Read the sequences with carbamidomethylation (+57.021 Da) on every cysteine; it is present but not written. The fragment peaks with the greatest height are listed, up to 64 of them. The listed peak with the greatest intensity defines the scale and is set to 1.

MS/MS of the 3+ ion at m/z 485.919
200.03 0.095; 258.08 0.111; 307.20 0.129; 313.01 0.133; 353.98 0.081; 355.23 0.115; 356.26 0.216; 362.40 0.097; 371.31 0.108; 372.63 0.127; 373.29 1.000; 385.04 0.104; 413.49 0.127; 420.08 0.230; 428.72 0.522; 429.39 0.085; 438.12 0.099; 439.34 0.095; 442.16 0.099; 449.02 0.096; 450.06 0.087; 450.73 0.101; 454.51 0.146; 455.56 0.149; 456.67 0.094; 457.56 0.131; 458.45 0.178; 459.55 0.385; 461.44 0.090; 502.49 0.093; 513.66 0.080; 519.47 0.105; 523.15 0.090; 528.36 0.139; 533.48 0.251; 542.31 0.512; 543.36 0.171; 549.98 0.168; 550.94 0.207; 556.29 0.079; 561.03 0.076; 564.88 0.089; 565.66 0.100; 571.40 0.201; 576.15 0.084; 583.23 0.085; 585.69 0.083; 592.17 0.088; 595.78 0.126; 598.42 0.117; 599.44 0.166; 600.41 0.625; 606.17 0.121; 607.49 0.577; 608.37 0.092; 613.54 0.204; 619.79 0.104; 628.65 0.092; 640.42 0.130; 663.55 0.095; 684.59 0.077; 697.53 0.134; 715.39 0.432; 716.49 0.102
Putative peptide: AKGVEQQDGAVPEK
Posterior probability: 99%
Chemical formula: C61H102N18O23
Monoisotopic mass: 1454.7365 Da
Backbone bonds with an ion: 6 of 13
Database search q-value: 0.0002
Protein's organism: Mus musculus
Precursor neutral mass: 1454.735 Da
Residues whose order the peaks leave open: A1-V4, E5-Q6, A10-V11, P12-K14
Matched peaks:
200.03 0.095 "none"; 258.08 0.111 "none"; 307.20 0.129 "b6++"; 313.01 0.133 "none"; 353.98 0.081 "none"; 355.23 0.115 "y3-H2O"; 356.26 0.216 "b4"; 362.40 0.097 "none"; 371.31 0.108 "b7++"; 372.63 0.127 "none"; 373.29 1.000 "y3"; 385.04 0.104 "none"; 413.49 0.127 "none"; 420.08 0.230 "none"; 428.72 0.522 "b8++"; 429.39 0.085 "none"; 438.12 0.099 "none"; 439.34 0.095 "none"; 442.16 0.099 "none"; 449.02 0.096 "none"; 450.06 0.087 "none"; 450.73 0.101 "none"; 454.51 0.146 "none"; 455.56 0.149 "none"; 456.67 0.094 "none"; 457.56 0.131 "b9++"; 458.45 0.178 "none"; 459.55 0.385 "none"; 461.44 0.090 "none"; 502.49 0.093 "none"; 513.66 0.080 "none"; 519.47 0.105 "none"; 523.15 0.090 "none"; 528.36 0.139 "none"; 533.48 0.251 "none"; 542.31 0.512 "b11++"; 543.36 0.171 "y5"; 549.98 0.168 "none"; 550.94 0.207 "y10++"; 556.29 0.079 "none"; 561.03 0.076 "none"; 564.88 0.089 "none"; 565.66 0.100 "none"; 571.40 0.201 "none"; 576.15 0.084 "none"; 583.23 0.085 "none"; 585.69 0.083 "none"; 592.17 0.088 "none"; 595.78 0.126 "none"; 598.42 0.117 "none"; 599.44 0.166 "none"; 600.41 0.625 "y6"; 606.17 0.121 "none"; 607.49 0.577 "none"; 608.37 0.092 "none"; 613.54 0.204 "none"; 619.79 0.104 "none"; 628.65 0.092 "none"; 640.42 0.130 "none"; 663.55 0.095 "none"; 684.59 0.077 "none"; 697.53 0.134 "none"; 715.39 0.432 "y7"; 716.49 0.102 "y7 isotope"

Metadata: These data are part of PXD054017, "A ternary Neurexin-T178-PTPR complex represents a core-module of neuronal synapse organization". Species in the dataset: Mus musculus and Rattus norvegicus. The sample: material: brain membrane fraction; treatment: affinity purification with anti-NRX3; method: Orbitrap Elite, CID top10. The digestion used trypsin. Fragments were measured at unit resolution, so match them within 0.5 m/z.